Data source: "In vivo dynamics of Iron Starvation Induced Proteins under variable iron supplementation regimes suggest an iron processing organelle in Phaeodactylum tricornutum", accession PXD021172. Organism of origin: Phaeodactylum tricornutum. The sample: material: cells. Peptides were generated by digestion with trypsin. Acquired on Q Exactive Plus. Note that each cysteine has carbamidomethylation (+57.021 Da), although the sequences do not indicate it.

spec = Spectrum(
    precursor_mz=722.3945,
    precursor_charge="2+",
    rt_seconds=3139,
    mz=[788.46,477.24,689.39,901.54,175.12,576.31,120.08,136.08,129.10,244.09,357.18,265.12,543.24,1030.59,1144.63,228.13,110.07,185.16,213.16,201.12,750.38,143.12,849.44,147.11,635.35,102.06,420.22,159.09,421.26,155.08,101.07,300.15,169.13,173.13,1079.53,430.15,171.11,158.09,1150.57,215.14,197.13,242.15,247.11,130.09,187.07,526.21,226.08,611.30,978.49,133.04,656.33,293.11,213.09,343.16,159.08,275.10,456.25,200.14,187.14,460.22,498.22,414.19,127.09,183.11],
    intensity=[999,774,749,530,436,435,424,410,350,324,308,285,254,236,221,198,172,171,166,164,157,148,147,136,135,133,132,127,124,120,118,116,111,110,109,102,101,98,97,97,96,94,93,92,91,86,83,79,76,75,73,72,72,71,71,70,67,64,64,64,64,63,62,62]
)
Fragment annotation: 175.12 -> y1 +R; 420.22 -> y4 +GST; 477.24 -> y5 +G; 576.31 -> y6 +V; 689.39 -> y7 +L; 788.46 -> y8 +V; 901.54 -> y9 +I; 1030.59 -> y10 +E; 1144.63 -> y11 +N; 187.07 -> b2 +AD; 300.15 -> b3 +I; 414.19 -> b4 +N; 543.24 -> b5 +E; 656.33 -> b6 +I; 158.09 -> y1-NH3; 460.22 -> y5-NH3; 526.21 -> b5-NH3; 159.08 -> a2; 185.16 -> IV-CO internal; 200.14 -> IN-CO internal; 213.16 -> IV internal; 226.08 -> NE-H2O internal; 228.13 -> IN internal; 244.09 -> NE internal; 343.16 -> DIN internal; 357.18 -> INE internal; 456.25 -> NEIV internal; 102.06 -> immonium E
Assignment: ADINEIVLVGGSTR
Probability: 0.99
Chemical formula: C61H106N18O22
Theoretical neutral mass: 1442.7729 Da
Mass error: +1.1 ppm
Bonds covered: 10 of 13
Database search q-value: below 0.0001
Protein's organism: Phaeodactylum tricornutum
Precursor neutral mass: 1442.774 Da
Order taken from the database: A1-D2, G11-T13